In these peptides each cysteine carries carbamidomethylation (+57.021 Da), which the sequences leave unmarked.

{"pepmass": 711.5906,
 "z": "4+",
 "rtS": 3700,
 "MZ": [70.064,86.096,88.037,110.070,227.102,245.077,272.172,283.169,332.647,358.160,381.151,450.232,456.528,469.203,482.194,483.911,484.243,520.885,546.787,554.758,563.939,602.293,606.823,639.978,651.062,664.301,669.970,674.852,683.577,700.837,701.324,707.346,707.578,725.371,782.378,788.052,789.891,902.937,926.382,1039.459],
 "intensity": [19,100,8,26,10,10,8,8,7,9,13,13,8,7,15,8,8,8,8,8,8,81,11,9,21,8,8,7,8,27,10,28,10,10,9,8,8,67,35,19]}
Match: (carb)-AEHTSLDELPEETHAEVFEAHRPR
Conf.: 35%
Fragment matches:
y2	272.172
y4 2+	283.169
y11 2+	674.852
y11 3+	450.232
y12 2+	725.371
y12 3+	483.911
y13 2+	789.891
y15 2+	902.937
y15 3+	602.293
y16 3+	639.978
y20 3+	788.052
b3	381.151
b4	482.194
b8	926.382
b9	1039.459
b6-H2O	664.301
internal PE	227.102
internal DE	245.077
internal LDE	358.160
imm. P	70.064
imm. L/I	86.096
imm. H	110.070
y12 3+ M+1	484.243

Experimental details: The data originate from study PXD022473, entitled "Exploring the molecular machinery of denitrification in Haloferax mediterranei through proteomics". Organism of origin: Haloferax mediterranei ATCC 33500. Recorded for this sample: strain: R-4 (ATCC 33500); material: membrane fraction (detergent micelles); genotype: wild type; treatment: anaerobic with 50 mM nitrate (denitrifying); time: 6 days anaerobic incubation; medium: 20% salt water with 0.5% yeast extract; extract: Triton X-100 solubilised membrane proteins; method: reversed-phase peptide LC, positive ESI QTOF, Auto MS/MS. Proteins were cut into peptides with trypsin. The data were collected using CID fragmentation.